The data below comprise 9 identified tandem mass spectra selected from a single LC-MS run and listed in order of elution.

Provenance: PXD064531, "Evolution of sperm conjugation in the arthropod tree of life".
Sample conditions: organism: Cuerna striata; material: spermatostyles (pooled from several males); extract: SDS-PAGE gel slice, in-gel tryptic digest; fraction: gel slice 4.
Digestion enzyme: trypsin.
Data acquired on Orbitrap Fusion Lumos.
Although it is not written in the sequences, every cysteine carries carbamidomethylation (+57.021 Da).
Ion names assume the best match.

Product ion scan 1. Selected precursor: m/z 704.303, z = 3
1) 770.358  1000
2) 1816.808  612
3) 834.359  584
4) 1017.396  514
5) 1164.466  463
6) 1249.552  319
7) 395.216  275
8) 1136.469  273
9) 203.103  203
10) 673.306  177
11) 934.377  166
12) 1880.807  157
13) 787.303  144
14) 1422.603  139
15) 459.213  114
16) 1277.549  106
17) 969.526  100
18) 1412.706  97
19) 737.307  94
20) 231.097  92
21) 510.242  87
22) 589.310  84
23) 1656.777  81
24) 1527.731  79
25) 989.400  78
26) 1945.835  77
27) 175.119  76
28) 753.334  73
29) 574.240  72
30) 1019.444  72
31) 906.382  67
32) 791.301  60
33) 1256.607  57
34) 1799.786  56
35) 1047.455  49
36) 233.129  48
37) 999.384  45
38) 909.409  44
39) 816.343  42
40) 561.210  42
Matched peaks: 175.119 y1 | 459.213 y3 | 574.240 y4 | 737.307 y5 | 834.359 y6 | 1880.807 y14 | 231.097 b2 | 791.301 b6 | 1017.396 b8 | 1164.466 b9 | 1277.549 b10 | 395.216 y3-CH4SO | 510.242 y4-CH4SO | 673.306 y5-CH4SO | 770.358 y6-CH4SO | 816.343 y6-H2O | 1256.607 y10-CH4SO | 1412.706 y11-CH4SO | 1527.731 y12-CH4SO | 1656.777 y13-CH4SO | 1816.808 y14-CH4SO | 999.384 b8-H2O | 203.103 a2 | 989.400 a8 | 1136.469 a9 | 1249.552 a10 | 561.210 CEDR internal
Top hit: TECEDRPEFIPYDHM[+15.9949]R
Chance of being right: 99%
Mods: oxidation on M15

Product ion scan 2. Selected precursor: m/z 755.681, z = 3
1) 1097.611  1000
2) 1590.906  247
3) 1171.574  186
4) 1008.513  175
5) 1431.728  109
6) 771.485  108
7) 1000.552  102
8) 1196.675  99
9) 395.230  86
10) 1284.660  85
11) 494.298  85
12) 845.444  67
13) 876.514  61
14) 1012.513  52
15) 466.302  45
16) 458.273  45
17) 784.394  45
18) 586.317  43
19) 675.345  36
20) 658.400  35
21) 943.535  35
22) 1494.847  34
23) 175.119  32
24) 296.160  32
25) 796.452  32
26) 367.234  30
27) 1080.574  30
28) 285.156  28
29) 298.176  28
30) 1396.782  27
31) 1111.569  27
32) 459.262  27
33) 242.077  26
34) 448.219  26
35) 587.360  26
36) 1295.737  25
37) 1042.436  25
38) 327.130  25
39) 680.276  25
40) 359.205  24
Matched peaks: 459.262 y4 | 845.444 y7 | 1008.513 y8 | 1171.574 y9 | 1284.660 y10 | 1431.728 y11 | 242.077 b3-H2O
Top hit: DGSTDDSGVFLYYTERPQSK
Chance of being right: 90%
Mods: none

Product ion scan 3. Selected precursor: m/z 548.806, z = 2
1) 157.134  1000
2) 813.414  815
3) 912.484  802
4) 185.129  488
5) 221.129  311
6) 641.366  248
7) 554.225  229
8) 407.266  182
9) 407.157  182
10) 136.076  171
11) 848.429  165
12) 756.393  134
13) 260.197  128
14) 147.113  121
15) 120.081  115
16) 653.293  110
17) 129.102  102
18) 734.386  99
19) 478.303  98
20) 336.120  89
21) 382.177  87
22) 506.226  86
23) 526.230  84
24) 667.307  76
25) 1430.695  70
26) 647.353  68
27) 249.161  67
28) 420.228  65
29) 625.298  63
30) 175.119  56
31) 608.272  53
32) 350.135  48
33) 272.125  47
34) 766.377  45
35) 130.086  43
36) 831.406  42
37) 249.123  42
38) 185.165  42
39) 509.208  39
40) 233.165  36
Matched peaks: 147.113 y1 | 260.197 y2 | 407.266 y3 | 478.303 y4 | 641.366 y5 | 756.393 y6 | 813.414 y7 | 912.484 y8 | 185.129 b2 | 129.102 y1-H2O | 130.086 y1-NH3 | 157.134 a2 | 272.125 VGD internal | 336.120 GDY internal | 350.135 DYA internal | 382.177 YAF internal | 407.157 GDYA internal | 120.081 Imm-F | 136.076 Imm-Y
Top hit: AIVGDYAFIK
Chance of being right: 99%
Mods: none

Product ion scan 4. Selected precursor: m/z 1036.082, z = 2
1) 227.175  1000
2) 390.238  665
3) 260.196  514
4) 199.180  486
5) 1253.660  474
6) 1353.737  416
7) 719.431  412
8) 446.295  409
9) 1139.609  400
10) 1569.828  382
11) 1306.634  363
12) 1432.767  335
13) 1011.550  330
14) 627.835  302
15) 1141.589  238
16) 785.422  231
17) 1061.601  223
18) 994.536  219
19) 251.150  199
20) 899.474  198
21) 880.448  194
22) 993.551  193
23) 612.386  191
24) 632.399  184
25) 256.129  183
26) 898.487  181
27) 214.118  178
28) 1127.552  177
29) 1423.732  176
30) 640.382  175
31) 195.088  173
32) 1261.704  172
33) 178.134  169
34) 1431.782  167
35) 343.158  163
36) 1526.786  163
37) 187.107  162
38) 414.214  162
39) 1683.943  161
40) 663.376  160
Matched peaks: 260.196 y2 | 446.295 y4 | 632.399 y6 | 719.431 y7 | 1431.782 y14 | 227.175 b2 | 390.238 b3 | 640.382 b5 | 898.487 b8 | 1011.550 b9 | 1139.609 b10 | 1253.660 b11 | 1526.786 b14 | 993.551 b9-H2O | 994.536 b9-NH3 | 199.180 a2 | 612.386 a5 | 187.107 VS internal | 195.088 HG internal | 214.118 NV internal | 251.150 LH internal | 414.214 YLH internal
Top hit: ILYLHGNSIQNVSSVSVLK
Chance of being right: 99%
Mods: none

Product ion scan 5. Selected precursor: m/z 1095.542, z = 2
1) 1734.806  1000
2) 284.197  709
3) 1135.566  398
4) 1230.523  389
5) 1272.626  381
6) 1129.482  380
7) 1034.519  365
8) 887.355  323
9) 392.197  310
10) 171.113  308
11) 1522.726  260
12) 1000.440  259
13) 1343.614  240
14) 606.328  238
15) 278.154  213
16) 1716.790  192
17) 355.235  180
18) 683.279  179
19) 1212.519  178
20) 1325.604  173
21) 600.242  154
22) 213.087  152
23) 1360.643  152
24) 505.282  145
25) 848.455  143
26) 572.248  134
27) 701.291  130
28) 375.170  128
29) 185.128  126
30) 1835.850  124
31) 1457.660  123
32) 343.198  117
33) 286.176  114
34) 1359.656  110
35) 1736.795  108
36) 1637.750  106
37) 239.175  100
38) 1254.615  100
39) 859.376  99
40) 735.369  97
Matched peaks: 278.154 y2 | 392.197 y3 | 505.282 y4 | 606.328 y5 | 735.369 y6 | 848.455 y7 | 1034.519 y9 | 1135.566 y10 | 1272.626 y11 | 1359.656 y12 | 1522.726 y13 | 1637.750 y14 | 1734.806 y15 | 1835.850 y16 | 171.113 b2 | 284.197 b3 | 355.235 b4 | 375.170 y3-NH3 | 1254.615 y11-H2O | 1716.790 y15-H2O | 185.128 LA internal | 213.087 PD internal | 286.176 LAT internal | 600.242 PDYSH internal | 701.291 PDYSHT internal
Top hit: GILATPDYSHTGELETLNMK
Chance of being right: 99%
Mods: none

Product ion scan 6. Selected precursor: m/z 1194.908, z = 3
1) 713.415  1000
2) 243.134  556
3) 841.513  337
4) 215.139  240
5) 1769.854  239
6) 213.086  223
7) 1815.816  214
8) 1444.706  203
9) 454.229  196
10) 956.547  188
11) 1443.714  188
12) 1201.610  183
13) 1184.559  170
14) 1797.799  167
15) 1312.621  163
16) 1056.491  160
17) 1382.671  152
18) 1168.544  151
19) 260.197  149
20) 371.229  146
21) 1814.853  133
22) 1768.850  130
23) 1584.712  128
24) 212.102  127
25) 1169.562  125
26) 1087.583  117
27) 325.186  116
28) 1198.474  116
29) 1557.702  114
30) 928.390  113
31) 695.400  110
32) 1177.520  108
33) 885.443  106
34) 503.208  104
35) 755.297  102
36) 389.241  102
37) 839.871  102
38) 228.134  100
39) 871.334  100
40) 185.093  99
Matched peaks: 260.197 y2 | 389.241 y3 | 713.415 y6 | 841.513 y7 | 956.547 y8 | 1087.583 y9 | 1201.610 y10 | 1443.714 y12 | 243.134 b2 | 1382.671 b12 | 1584.712 b14 | 1814.853 b16 | 371.229 y3-H2O | 695.400 y6-H2O | 1797.799 b16-NH3 | 215.139 a2 | 185.093 PD-CO internal | 212.102 PN internal | 213.086 PD internal | 228.134 IN internal | 325.186 PNI internal | 454.229 PNIE internal | 1444.706 y12 M+1
Top hit: IEINFNVNHSVDSDTEPDINQNMDKPNIELK
Chance of being right: 90%
Mods: none

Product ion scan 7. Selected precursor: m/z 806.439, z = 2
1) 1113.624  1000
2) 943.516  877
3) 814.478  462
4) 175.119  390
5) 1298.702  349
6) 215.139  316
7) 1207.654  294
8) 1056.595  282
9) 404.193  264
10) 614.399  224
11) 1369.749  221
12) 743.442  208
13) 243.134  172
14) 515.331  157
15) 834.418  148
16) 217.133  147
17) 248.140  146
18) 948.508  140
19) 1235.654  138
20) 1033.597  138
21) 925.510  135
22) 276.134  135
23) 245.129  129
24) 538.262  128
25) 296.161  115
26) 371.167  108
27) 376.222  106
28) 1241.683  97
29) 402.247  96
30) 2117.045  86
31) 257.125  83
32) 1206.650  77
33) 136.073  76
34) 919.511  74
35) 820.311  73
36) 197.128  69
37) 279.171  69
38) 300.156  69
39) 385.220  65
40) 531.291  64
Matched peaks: 175.119 y1 | 402.247 y3 | 515.331 y4 | 614.399 y5 | 743.442 y6 | 814.478 y7 | 943.516 y8 | 1056.595 y9 | 1113.624 y10 | 1241.683 y11 | 1298.702 y12 | 1369.749 y13 | 243.134 b2 | 385.220 y3-NH3 | 925.510 y8-H2O | 296.161 b3-H2O | 538.262 b6-H2O | 215.139 a2 | 257.125 AGQ internal | 300.156 GIE internal
Top hit: ELAGQGIEAEVINLR
Chance of being right: 99%
Mods: none

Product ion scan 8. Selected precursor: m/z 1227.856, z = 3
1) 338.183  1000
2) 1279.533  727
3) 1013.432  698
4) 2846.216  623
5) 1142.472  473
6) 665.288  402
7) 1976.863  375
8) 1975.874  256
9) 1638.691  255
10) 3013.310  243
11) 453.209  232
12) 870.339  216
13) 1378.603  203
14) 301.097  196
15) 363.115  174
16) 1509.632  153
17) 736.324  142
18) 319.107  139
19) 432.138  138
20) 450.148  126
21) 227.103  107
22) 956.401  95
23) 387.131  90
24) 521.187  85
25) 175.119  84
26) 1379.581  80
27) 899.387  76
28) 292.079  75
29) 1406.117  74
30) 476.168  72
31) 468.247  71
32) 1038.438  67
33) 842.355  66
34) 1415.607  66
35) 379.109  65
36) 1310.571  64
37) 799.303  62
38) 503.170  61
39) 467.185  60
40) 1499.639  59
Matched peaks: 175.119 y1 | 338.183 y2 | 453.209 y3 | 665.288 y5 | 736.324 y6 | 899.387 y7 | 956.401 y8 | 1013.432 y9 | 1142.472 y10 | 1279.533 y11 | 1378.603 y12 | 1509.632 y13 | 1638.691 y14 | 1976.863 y17 | 1310.571 y24²⁺ | 2846.216 y26 | 319.107 b3 | 450.148 b4 | 521.187 b5 | 301.097 b3-H2O | 432.138 b4-H2O | 503.170 b5-H2O | 227.103 PE internal | 292.079 CM internal | 363.115 CMA internal | 379.109 SCM internal | 387.131 PEC internal | 468.247 PLQE internal
Top hit: ASCMAFPAPECGPSGNAPLQEMVHEGGYAPDDYR
Chance of being right: 99%
Mods: only the fixed ones

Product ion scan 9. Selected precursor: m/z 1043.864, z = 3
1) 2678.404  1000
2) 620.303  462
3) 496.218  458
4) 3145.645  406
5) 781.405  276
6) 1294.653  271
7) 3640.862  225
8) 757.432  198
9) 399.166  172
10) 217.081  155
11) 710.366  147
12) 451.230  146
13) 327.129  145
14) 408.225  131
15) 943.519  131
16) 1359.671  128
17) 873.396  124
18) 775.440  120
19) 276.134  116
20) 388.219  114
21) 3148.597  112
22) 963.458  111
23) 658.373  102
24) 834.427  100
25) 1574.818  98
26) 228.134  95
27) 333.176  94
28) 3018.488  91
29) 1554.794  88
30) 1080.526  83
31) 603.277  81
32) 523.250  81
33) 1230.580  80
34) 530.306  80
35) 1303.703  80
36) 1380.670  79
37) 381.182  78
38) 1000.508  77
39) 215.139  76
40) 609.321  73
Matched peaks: 333.176 y3 | 609.321 y5 | 710.366 y6 | 781.405 y7 | 1294.653 y13 | 228.134 b2 | 775.440 b7 | 388.219 b7²⁺ | 943.519 b9 | 757.432 b7-H2O
Top hit: INPLHTVPAIDDDGYTLGGSQAIATYLADK
Chance of being right: 90%
Mods: none